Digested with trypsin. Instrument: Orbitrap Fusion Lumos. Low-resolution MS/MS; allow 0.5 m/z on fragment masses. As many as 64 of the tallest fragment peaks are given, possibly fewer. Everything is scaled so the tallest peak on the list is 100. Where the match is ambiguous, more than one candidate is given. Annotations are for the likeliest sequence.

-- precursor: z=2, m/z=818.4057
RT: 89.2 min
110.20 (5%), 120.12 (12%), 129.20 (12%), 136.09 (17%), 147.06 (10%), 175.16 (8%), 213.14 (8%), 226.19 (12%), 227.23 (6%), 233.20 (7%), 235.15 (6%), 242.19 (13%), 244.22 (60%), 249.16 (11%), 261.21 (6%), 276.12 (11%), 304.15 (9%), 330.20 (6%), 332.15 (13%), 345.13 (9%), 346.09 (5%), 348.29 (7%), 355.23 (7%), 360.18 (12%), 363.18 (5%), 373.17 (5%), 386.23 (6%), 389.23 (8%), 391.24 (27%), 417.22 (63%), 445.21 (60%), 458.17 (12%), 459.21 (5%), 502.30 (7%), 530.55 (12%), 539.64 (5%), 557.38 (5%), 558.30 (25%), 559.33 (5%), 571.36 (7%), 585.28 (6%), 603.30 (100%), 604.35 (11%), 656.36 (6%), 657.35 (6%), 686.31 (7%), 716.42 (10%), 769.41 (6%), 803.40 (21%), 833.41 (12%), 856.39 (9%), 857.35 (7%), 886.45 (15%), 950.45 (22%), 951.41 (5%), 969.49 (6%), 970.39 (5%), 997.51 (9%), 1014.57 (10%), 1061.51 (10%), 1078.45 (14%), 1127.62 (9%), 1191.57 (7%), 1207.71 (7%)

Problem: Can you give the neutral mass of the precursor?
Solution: Neutral mass: 1634.797 Da; formula: (m/z − 1.00728) × 2.

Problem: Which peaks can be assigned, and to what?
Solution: 147.06 (y1), 244.22 (y2), 391.24 (y3), 603.30 (y5), 716.42 (y6), 803.40 (y7), 950.45 (y8), 1078.45 (y9), 1191.57 (y10), 332.15 (b3), 445.21 (b4), 558.30 (b5), 686.31 (b6), 833.41 (b7), 129.20 (y1-H2O), 226.19 (y2-H2O), 373.17 (y3-H2O), 585.28 (y5-H2O), 1061.51 (y9-NH3), 304.15 (a3), 417.22 (a4), 120.12 (imm F), 136.09 (imm Y), 559.33 (b5 iso1), 604.35 (y5 iso1), 951.41 (y8 iso1)

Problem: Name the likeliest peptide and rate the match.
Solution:
1. (-17.03)-QGYILQM(+15.99)SLPDFPK, secure

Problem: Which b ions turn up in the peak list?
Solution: b3, b4, b5, b6 and b7.

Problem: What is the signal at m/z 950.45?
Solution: That's y8 at m/z 950.45, in other words the last 8 residues (MSLPDFPK), charge 1+.

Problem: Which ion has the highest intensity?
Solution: m/z 603.30 is labelled y5, which refers to the last 5 residues (PDFPK), charge 1+.

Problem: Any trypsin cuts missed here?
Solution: Missed cleavages: none.